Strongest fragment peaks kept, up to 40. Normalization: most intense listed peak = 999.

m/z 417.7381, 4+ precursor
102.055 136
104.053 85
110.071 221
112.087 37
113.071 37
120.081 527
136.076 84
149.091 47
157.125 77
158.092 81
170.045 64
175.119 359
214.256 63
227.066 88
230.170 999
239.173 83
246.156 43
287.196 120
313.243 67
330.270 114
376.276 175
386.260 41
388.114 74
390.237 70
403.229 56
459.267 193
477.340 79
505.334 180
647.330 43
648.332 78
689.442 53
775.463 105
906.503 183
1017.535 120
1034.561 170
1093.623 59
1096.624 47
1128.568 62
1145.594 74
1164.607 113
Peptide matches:
* [+229.1629]-KFEQMK[+229.1629]QDR	70%
* K[+229.1629]FEQMK[+229.1629]QDR	20%
Same sequence; the site is what is uncertain.
Taxon: Homo sapiens
Marked peaks (best match): immonium E 102.055 | immonium M 104.053 | immonium R-NH3 112.087 | immonium F 120.081 | y1-NH3 158.092 | y1 175.119 | whole tag 230.170 | a1 330.270 | a2 477.340 | b2 505.334 | y8-NH3^2 647.330 | y4 775.463 | y5 906.503 | y6-NH3 1017.535 | y6 1034.561 | y7-H2O 1145.594

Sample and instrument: organism=Homo sapiens. Sample conditions: material: esophageal biopsy; multiplexed: Barrett's esophagus, paired adjacent normal and non-Barrett's control biopsies. The peptides come from proteins digested with trypsin. The data come from Q Exactive HF-X. Processing: isotope clusters collapsed and converted to charge 1; other peaks left as measured.